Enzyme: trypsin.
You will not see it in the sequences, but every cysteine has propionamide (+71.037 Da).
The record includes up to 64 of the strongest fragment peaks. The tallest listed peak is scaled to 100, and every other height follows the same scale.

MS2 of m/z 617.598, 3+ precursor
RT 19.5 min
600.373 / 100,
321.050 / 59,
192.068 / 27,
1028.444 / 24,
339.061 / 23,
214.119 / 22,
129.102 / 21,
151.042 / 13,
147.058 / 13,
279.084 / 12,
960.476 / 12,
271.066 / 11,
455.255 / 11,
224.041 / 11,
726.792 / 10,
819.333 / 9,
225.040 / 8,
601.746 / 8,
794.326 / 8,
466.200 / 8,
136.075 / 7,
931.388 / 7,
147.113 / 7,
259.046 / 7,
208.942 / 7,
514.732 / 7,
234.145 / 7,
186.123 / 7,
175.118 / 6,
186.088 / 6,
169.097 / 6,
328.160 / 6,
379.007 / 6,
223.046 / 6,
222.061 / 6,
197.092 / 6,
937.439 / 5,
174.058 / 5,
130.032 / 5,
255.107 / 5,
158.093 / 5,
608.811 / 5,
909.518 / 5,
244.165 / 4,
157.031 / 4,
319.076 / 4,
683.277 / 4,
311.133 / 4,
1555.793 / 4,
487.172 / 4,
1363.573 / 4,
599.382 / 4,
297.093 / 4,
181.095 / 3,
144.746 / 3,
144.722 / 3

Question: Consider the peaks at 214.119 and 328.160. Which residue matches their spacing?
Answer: The residue mass of asparagine (N) is 114.043, which matches the gap of 114.041.

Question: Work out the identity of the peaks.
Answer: 147.113 y1 +K, 234.145 y2 +S, 794.326 y7, 931.388 y8 +H, 466.200 y8(2+), 1028.444 y9 +P, 514.732 y9(2+), 601.746 y10(2+) +C, 683.277 y11(2+) +Y, 726.792 y12(2+) +S, 819.333 y14(2+) +NA, 214.119 b2 +VN, 328.160 b3 +N, 129.102 y1-H2O, 197.092 b2-NH3, 311.133 b3-NH3, 186.123 a2, 136.075 immonium Y

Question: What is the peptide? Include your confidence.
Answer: VNNASYCPHCGEEASK [almost certain, 99%]

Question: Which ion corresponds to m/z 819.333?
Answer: The ion y14(2+) accounts for m/z 819.333: the last 14 residues (NASYCPHCGEEASK), charge 2+.